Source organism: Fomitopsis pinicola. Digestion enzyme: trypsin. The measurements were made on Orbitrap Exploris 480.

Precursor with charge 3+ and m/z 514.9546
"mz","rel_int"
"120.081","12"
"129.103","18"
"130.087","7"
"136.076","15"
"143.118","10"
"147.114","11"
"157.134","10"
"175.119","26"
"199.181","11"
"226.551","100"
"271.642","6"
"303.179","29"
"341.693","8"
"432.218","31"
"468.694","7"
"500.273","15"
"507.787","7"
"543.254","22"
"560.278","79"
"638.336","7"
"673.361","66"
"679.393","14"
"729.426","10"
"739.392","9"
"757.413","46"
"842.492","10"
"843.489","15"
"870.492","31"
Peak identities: 175.119 = y1 +R, 303.179 = y2 +Q, 432.218 = y3 +E, 560.278 = y4 +Q, 673.361 = y5 +I, 500.273 = b4, 757.413 = b7 +LSG, 870.492 = b8 +I, 543.254 = y4-NH3, 271.642 = y4-H2O++, 341.693 = b6-H2O++, 739.392 = b7-H2O
Likeliest peptide: KLEELSGIIQEQR (99%)
Calculated monoisotopic mass: 1541.8413 Da; Mass error: +0.4 ppm; Matched intensity: 58%; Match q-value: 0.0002; Precursor neutral mass: 1541.842 Da; Stretches of unproven order: K1-E4, L5-G7